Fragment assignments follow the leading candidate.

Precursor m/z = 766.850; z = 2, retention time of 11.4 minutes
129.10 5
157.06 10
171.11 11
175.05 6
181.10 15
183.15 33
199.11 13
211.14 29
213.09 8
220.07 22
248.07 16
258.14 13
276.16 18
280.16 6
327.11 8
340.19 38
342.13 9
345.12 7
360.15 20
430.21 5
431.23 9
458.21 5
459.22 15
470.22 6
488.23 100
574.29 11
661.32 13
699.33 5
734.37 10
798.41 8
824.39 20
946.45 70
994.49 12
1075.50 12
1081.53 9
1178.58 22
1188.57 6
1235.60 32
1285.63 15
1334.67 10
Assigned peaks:
276.16 y2 +EK
488.23 y4 +PD
734.37 y6 +FV
946.45 y8 +PD
1075.50 y9 +E
1188.57 y10 +L
1285.63 y11 +P
248.07 b2 +C[+57.0215]S
345.12 b3 +P
458.21 b4 +L
129.10 y1-H2O
258.14 y2-H2O
470.22 y4-H2O
327.11 b3-H2O
220.07 a2
430.21 a4
183.15 internal-PL-CO
211.14 internal-PL
213.09 internal-PD
340.19 internal-PLE
342.13 internal-EPD
360.15 internal-PDF
459.22 internal-PDFV
699.33 internal-PLEPDF
Match: C[+57.0215]SPLEPDFVPDEK (confidence 0.99)
Formula: C67H101N15O24S
Calculated mass: 1531.6865 Da
Explained intensity: 69%
Bonds covered: 7 of 12
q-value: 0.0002
Observed mass: 1531.685 Da
Residues the ladder does not order: C1-S2, P6-D7, F8-V9, P10-D11, E12-K13

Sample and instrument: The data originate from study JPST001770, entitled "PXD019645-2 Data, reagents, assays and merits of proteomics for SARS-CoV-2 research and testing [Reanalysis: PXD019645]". Digestion: trypsin. The instrument in this experiment was Orbitrap Fusion Lumos.